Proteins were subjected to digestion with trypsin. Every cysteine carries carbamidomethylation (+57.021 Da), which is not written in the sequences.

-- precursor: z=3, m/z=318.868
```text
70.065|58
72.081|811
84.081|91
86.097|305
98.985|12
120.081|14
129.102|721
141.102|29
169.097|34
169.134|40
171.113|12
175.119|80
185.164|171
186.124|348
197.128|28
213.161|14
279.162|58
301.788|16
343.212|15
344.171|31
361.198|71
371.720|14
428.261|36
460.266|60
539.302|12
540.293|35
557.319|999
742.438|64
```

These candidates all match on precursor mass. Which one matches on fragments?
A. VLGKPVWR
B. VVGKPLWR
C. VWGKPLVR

A, peptide VLGKPVWR. Number of matched b and y ions: 10 for A, 3 for B and 2 for C.

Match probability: 0.99
Labelled peaks: [(175.119, "y1"), (361.198, "y2"), (460.266, "y3"), (557.319, "y4"), (279.162, "y4++"), (343.212, "y5++"), (742.438, "y6"), (371.720, "y6++"), (428.261, "y7++"), (213.161, "b2"), (344.171, "y2-NH3"), (540.293, "y4-NH3"), (185.164, "a2"), (169.134, "int PV-CO"), (171.113, "int LG"), (186.124, "int GK"), (197.128, "int PV"), (70.065, "P immonium"), (72.081, "V immonium"), (84.081, "K-NH3 immonium"), (86.097, "L/I immonium")]